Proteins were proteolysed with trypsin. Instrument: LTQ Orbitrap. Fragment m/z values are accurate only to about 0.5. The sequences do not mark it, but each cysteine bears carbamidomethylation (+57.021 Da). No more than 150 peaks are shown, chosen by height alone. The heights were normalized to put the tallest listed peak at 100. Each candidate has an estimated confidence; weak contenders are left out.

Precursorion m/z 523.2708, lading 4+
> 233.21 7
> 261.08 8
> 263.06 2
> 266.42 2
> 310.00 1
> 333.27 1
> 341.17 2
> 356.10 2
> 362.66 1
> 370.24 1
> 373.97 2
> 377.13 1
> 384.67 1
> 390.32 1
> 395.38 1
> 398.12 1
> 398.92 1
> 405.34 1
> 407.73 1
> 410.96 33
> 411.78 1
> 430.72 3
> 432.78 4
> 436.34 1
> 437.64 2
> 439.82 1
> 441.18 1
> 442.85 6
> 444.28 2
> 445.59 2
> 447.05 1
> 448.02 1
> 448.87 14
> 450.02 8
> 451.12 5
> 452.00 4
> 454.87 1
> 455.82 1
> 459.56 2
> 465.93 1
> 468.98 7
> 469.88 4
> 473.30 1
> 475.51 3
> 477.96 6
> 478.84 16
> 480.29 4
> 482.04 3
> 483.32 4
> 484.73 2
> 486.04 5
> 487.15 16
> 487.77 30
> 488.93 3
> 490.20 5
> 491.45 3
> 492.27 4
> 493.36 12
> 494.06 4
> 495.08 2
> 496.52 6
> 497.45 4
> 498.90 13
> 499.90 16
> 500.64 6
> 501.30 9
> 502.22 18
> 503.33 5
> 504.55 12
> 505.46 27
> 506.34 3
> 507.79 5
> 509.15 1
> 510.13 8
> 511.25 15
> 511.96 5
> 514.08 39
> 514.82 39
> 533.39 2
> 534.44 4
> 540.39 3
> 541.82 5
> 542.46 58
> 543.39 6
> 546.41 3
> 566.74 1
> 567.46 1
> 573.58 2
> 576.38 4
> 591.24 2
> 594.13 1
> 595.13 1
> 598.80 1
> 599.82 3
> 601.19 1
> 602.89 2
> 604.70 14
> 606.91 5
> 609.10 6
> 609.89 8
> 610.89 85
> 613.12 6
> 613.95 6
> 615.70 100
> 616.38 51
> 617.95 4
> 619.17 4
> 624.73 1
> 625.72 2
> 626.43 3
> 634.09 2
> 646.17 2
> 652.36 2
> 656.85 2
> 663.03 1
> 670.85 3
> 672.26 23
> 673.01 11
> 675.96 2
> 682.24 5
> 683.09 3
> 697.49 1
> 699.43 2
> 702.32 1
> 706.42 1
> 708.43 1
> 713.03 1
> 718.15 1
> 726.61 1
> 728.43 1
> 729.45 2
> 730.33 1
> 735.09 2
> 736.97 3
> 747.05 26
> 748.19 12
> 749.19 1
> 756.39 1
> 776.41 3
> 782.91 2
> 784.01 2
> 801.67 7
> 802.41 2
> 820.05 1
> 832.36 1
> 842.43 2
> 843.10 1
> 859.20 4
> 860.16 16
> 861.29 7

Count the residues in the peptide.
Its length is 17 residues.

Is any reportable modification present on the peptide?
Yes - a heavy SILAC label on K17.

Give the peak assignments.
514.08 is y8 2+, 542.46 is y9 2+ +G, 615.70 is y10 2+ +F, 410.96 is y10 3+, 672.26 is y11 2+ +L, 448.87 is y11 3+, 610.89 is y15 3+, 261.08 is b2 +FI, 504.55 is b8 2+, 233.21 is a2

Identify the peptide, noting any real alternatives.
#1 FIIDEELFGQTHQHELK[+6.0201] (0.99)